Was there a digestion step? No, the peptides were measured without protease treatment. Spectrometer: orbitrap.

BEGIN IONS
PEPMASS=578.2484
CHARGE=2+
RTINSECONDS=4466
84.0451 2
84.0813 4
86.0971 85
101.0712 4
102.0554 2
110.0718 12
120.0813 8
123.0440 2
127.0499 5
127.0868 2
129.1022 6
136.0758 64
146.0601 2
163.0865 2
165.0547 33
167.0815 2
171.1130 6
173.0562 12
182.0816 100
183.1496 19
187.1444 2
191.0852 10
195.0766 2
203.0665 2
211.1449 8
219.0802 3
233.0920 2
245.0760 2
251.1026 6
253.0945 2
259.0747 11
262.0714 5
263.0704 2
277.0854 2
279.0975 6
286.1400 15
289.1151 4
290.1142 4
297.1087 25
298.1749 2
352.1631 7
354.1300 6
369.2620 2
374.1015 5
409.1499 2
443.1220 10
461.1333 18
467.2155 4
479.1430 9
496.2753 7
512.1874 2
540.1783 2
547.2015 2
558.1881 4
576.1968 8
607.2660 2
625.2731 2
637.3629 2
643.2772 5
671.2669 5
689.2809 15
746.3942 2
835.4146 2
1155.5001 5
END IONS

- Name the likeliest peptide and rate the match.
  EM(ox)DSPILGDY
Estimated confidence: 0.99

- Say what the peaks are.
  imm. E-H2O at 84.0451, imm. L/I at 86.0971, a1 at 102.0554, imm. Y at 136.0758, internal LG at 171.1130, internal GD at 173.0562, y1 at 182.0816, internal PI-CO at 183.1496, internal DS at 203.0665, internal PI at 211.1449, b2-H2O at 259.0747, internal M(ox)D at 263.0704, b2 at 277.0854, y2-H2O at 279.0975, internal LGD at 286.1400, y2 at 297.1087, internal SPI at 298.1749, y3 at 354.1300, b3-H2O at 374.1015, b4-H2O at 461.1333, y4 at 467.2155, b4 at 479.1430, internal PILGD at 496.2753, b5-H2O at 558.1881, b5 at 576.1968, b6-H2O at 671.2669, b6 at 689.2809

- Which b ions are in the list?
  b2, b4, b5 and b6.

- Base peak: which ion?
  The peak at m/z 182.0816 belongs to y1, i.e. the last residue (Y), charge 1+.

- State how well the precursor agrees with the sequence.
  From the calculated m/z, 578.2474, an error of +1.8 ppm follows.